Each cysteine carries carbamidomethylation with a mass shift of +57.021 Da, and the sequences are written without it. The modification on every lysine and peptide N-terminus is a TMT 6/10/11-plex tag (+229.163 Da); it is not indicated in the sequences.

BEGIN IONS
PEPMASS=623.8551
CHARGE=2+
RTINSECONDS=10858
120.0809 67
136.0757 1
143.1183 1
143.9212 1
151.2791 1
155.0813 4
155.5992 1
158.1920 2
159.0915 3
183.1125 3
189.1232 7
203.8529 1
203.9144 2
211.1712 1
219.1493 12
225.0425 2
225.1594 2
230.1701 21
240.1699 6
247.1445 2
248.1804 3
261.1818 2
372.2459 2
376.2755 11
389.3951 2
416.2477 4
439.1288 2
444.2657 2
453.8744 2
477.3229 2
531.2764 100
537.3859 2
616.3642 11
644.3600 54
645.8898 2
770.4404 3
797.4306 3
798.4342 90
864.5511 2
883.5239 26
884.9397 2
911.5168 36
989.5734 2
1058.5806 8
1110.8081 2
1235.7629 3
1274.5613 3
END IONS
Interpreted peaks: 531.2764 [b2], 798.4342 [b5], 120.0809 [Imm-F], 644.3600 [b3], 911.5168 [b6], 883.5239 [a6], 230.1701 [cleaved tag], 219.1493 [FV-CO internal], 616.3642 [a3], 1058.5806 [b7], 189.1232 [y2], 155.0813 [PG internal], 416.2477 [b1], 770.4404 [a5], 159.0915 [Imm-W], 247.1445 [FV internal]
Proposed sequence: WDIPGIFVA, near certain
PTMs: only the fixed ones; Theoretical neutral mass: 1245.6960 Da; Mass error: -0.3 ppm; Matched intensity: 86%; Bond coverage: 6 of 8; From protein: LIM domain only protein 7 (LMO7, Q8WWI1); Position in protein: 1061-1069; Species: Homo sapiens; Observed mass: 1245.696 Da; Termini: one end was not made by the enzyme

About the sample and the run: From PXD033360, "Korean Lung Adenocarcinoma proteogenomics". organism=Homo sapiens. Experimental condition: material: lung tissue; clinical group: never-smoker lung adenocarcinoma without EGFR or ALK alteration; extract: tryptic peptides, high-pH reversed-phase fraction, global proteome; fraction: 16. Digested with trypsin. Acquisition details: instrument Q Exactive, fragmentation HCD.